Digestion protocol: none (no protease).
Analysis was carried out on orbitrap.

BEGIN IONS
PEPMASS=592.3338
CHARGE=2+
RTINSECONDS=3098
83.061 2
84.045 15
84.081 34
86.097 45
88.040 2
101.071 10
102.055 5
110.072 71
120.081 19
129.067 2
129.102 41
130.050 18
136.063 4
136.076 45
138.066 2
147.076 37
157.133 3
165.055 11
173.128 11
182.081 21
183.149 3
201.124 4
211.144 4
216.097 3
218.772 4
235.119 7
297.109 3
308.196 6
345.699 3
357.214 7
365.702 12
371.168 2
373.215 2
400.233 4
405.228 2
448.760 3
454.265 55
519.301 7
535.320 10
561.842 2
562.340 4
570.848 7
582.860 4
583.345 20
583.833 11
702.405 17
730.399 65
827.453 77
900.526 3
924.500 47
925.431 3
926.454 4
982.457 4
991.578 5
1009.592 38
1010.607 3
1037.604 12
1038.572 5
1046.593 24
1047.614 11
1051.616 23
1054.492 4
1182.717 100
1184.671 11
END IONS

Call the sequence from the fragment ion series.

From precursor m/z 592.3338 and charge 2+, the neutral mass comes to 1182.653 Da.

Starting from water plus a proton (19.018), the y series reads from the C-terminus:
y1 147.076: +128.058 = Q
y3 357.214: +210.138 = a gap that could be L/I + P
y4 454.265: +97.051 = P
y(n) 1046.593: +592.328 = an unread stretch
From the end of the y ladder to the whole peptide (MH+): 137.07 = H

The b ladder begins at 1.007 (a proton) and is read from the N-terminus:
b2 235.119: +234.112 = a gap that could be A + Y, or F + S, or H + P
b(n) 730.399: +495.280 = an unread stretch
b(n) 827.453: +97.054 = P
b(n) 924.500: +97.047 = P
b(n) 1037.604: +113.104 = L/I
Delta (MH+ - H2O - last b): 128.05 = Q

The complement of y 1046.593 lies 97.04 from b 235.119: P

These steps get as far as HP[495.280]PPLQ, leaving the gaps open. Leu and Ile weigh the same, so both are written L.

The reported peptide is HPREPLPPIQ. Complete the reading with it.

Gap 495.280 -> REPL (495.281)
Its calculated mass is 1182.651 Da, and the precursor gives 1182.653.

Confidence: 0.99
Assigned peaks:
* 84.05 = imm. E-H2O
* 86.10 = imm. L/I
* 101.07 = imm. Q
* 102.06 = imm. E
* 110.07 = imm. H
* 129.07 = y(1)-H2O
* 130.05 = y(1)-NH3
* 147.08 = y(1)
* 183.15 = int. PL-CO
* 211.14 = int. PL
* 235.12 = b(2)
* 308.20 = int. PLP
* 357.21 = y(3)
* 365.70 = b(6)(2+)
* 373.22 = b(3)-H2O
* 405.23 = b(7)-H2O(2+)
* 454.27 = y(4)
* 519.30 = b(9)(2+)
* 702.41 = a(6)
* 730.40 = b(6)
* 827.45 = b(7)
* 924.50 = b(8)
* 1009.59 = a(9)
* 1037.60 = b(9)
* 1046.59 = y(9)